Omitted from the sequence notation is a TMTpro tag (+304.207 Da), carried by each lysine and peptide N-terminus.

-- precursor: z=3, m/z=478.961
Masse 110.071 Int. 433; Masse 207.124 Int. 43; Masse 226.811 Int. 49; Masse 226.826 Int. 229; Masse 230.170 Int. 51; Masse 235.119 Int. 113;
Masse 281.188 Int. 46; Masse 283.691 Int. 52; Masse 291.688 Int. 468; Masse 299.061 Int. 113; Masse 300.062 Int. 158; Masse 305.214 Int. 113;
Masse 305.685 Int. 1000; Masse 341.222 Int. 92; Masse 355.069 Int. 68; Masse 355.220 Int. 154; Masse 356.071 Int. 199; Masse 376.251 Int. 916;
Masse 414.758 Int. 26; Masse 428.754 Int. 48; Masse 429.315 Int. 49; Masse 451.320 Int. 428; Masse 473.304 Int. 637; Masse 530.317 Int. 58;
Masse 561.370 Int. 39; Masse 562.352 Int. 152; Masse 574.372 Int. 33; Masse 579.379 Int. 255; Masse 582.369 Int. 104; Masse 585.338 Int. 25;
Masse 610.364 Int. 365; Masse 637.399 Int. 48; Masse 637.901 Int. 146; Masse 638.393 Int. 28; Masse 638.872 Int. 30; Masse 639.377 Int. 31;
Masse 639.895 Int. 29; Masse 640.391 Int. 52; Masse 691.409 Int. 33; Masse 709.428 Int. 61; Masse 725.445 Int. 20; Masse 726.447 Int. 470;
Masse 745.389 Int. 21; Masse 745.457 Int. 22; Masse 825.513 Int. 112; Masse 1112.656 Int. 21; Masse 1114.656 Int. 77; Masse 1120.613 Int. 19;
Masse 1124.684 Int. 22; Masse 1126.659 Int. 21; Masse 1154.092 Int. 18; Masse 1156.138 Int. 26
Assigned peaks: [(110.071, "imm(H)"), (207.124, "internal-PH-CO"), (235.119, "internal-PH"), (305.214, "whole tag"), (305.685, "b3++"), (355.220, "b4++"), (376.251, "b1"), (428.754, "b5++"), (451.320, "y1"), (473.304, "b2"), (530.317, "y6++"), (561.370, "y2-H2O"), (562.352, "y2-NH3"), (579.379, "y2"), (582.369, "a3"), (610.364, "b3"), (709.428, "b4"), (726.447, "y3"), (825.513, "y4")]
Call: APHVFQK, almost certain, 99%
Intensity explained: 70% | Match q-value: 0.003 | Observed mass: 1433.861 Da | Peptide ends: one end was not made by the enzyme | Stretches of unproven order: none

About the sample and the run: The proteins had been digested by trypsin. The data come from Orbitrap Fusion Lumos.